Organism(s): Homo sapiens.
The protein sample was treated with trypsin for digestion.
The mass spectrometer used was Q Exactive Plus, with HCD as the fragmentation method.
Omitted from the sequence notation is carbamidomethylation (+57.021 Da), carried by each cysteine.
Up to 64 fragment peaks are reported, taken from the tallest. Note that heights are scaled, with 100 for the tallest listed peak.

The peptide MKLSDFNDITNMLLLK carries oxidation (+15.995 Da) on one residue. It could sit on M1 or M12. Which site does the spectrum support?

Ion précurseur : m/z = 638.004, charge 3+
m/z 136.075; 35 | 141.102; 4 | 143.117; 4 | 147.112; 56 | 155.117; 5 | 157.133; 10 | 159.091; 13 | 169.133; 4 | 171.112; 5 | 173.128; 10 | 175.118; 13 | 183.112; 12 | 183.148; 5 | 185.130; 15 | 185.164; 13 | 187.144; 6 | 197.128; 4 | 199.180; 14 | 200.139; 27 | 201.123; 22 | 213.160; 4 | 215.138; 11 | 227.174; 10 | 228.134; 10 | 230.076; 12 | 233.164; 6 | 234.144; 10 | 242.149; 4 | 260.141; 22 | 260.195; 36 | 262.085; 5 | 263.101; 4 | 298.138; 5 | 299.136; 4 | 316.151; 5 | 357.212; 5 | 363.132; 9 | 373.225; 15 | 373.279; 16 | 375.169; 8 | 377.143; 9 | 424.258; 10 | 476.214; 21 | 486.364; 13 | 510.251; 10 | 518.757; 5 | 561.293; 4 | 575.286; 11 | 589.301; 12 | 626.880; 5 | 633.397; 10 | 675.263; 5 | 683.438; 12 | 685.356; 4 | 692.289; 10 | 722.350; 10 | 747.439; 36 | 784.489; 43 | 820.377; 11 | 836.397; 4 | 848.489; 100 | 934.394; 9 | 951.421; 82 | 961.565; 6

The site is M12, and the peptide is written MKLSDFNDITNM[Oxidation]LLLK. Placement on M12 fits y_6 at 747.439, y_7 at 848.489 and b_8 at 951.421; placement on M1 does not.

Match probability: 0.99
Peak annotations: 848.489 = y_7, 951.421 = b_8, 147.112 = y_1, 784.489 = y_7-CH4SO, 747.439 = y_6, 260.195 = y_2, 201.123 = int LS, 260.141 = b_2, 476.214 = b_8^2, 373.279 = y_3, 373.225 = b_3, 199.180 = int LL-CO, 486.364 = y_4, 183.112 = int LS-H2O, 683.438 = y_6-CH4SO, 230.076 = int ND, 575.286 = b_5, 215.138 = int IT, 633.397 = y_5, 227.174 = int LL, 173.128 = int LS-CO, 722.350 = b_6, 363.132 = int TNM[Oxidation], 934.394 = b_8-NH3, 377.143 = int DFN, 375.169 = int NM[Oxidation]L, 187.144 = y_3^2, 961.565 = y_8, 298.138 = int LSD-H2O, 316.151 = int LSD, 262.085 = int NM[Oxidation], 836.397 = b_7, 263.101 = int DF, 197.128 = int IT-H2O